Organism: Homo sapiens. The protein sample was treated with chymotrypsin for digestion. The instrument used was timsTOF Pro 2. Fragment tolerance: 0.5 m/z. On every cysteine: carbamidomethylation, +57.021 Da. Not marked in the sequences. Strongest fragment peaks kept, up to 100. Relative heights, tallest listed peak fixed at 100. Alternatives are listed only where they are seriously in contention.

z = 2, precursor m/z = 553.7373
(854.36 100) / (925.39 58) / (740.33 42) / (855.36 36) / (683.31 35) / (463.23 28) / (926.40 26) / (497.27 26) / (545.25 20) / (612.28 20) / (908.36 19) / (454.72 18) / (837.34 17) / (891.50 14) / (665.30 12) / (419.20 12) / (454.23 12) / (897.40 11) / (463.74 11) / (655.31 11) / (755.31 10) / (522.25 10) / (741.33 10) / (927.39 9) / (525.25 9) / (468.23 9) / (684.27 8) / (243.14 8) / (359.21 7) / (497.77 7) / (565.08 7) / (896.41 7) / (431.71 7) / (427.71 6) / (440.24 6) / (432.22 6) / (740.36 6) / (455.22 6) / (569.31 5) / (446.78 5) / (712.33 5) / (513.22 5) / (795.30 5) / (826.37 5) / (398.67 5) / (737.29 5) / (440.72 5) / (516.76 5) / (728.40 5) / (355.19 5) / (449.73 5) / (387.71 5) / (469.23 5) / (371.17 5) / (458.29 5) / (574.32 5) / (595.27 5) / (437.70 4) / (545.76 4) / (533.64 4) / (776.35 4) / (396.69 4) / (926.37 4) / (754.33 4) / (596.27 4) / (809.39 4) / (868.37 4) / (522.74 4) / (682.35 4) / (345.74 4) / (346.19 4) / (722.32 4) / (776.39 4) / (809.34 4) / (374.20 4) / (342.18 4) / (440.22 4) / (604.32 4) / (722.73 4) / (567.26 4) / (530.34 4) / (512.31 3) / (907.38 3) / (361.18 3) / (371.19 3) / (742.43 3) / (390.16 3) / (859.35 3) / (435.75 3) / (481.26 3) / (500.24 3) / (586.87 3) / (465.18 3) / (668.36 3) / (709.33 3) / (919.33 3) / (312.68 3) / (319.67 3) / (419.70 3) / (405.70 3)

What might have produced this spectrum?
GLCHGSAGNAY (prob. 99%)

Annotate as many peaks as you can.
776.35 y8
468.23 b4
525.25 b5
612.28 b6
683.31 b7
740.33 b8
854.36 b9
925.39 b10
463.23 b10(2+)
919.33 y9-NH3
665.30 b7-H2O
722.32 b8-H2O
837.34 b9-NH3
907.38 b10-H2O
908.36 b10-NH3
440.24 a4
497.27 a5
655.31 a7
897.40 a10
684.27 b7 iso1
855.36 b9 iso1
926.37 b10 iso1